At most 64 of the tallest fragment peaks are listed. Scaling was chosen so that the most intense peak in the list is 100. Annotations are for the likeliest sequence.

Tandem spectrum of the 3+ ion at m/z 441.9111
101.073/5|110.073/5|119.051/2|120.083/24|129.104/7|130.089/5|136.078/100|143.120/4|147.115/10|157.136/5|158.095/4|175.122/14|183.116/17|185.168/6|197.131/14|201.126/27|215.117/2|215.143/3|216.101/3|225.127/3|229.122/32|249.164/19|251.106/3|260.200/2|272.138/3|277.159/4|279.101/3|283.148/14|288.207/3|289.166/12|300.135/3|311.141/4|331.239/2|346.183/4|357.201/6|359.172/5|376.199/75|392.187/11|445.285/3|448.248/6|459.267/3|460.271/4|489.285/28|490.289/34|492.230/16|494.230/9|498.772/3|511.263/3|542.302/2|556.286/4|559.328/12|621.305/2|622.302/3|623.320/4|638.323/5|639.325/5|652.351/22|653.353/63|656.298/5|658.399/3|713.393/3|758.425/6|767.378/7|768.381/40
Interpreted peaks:
175.122: y1
288.207: y2
758.425: y7
448.248: y8²⁺
498.772: y9²⁺
556.286: y10²⁺
623.320: b6
158.095: y1-NH3
185.168: a2
101.073: imm. Q
110.073: imm. H
Ranked matches:
* IVN[Deamidated]THGVQGELR	0.85
* something unlisted	0.15
Modified residues: deamidation on N3
Calculated monoisotopic mass: 1322.6943 Da
Error: +13.0 ppm
Share of listed intensity explained: 8%
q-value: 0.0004
Measured neutral mass: 1322.711 Da

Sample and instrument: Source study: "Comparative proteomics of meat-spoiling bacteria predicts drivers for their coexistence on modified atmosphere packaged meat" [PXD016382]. The sample: material: bacterial cells; medium: meat simulation medium; time: exponential growth phase. The digesting enzyme was trypsin. Instrument: Q Exactive HF-X (fragmentation by HCD).